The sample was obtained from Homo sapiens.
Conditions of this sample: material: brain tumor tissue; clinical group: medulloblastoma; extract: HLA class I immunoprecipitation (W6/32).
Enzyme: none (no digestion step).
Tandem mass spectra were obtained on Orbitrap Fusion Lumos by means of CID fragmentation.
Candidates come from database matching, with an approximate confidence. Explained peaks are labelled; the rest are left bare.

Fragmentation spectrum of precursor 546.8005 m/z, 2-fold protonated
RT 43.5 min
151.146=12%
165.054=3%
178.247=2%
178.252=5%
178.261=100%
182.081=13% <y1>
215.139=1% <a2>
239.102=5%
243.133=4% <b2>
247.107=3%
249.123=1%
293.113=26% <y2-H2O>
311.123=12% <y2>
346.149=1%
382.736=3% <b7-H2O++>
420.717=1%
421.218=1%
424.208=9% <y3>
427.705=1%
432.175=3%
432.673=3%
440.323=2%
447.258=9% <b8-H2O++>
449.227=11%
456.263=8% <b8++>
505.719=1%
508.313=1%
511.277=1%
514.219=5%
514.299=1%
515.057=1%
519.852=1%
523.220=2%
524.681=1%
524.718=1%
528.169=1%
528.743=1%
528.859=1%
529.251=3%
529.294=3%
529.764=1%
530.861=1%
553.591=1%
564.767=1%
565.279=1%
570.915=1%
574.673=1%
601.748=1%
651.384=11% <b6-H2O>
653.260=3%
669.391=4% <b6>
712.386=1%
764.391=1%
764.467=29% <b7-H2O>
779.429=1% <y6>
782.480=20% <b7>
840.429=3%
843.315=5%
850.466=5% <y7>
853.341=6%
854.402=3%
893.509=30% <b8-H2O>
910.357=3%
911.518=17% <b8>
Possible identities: {"ELAKQVIEY": 0.99}
Modified residues: none
Matched intensity: 48%
Protein's organism: Homo sapiens
Neutral mass: 1091.586 Da